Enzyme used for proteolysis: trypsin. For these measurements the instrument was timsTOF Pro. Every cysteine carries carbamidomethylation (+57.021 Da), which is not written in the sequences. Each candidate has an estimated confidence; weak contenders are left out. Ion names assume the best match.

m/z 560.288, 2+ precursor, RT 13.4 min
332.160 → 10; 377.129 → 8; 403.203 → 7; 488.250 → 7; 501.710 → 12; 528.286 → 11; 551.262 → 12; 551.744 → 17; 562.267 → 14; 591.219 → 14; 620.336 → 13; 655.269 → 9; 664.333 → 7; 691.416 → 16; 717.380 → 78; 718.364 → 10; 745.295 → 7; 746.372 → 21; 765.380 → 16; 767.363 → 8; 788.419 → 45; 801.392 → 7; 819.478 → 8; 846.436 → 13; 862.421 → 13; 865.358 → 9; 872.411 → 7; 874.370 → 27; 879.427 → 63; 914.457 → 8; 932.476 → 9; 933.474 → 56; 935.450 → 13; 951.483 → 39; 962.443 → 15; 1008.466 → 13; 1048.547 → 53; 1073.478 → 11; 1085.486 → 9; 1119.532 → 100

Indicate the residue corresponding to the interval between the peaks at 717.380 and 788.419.
Observed difference: 71.039. Matching residue: alanine (A). Residue mass: 71.037.

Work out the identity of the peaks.
717.380 y7, 933.474 y9-H2O, 1048.547 y10, 788.419 y8, 951.483 y9, 620.336 y6, 332.160 b3, 403.203 b4

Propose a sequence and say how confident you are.
1) APYAPTDGISK: confident

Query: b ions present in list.
b3 and b4.

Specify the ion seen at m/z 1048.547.
m/z 1048.547 is identified as y10, representing the last 10 residues (PYAPTDGISK), charge 1+.

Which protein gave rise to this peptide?
Elongation factor 3 (L916_11090, W2IUB7), residues 47 to 57; it is shared, with other genes numbering 4.

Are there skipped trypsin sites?
No.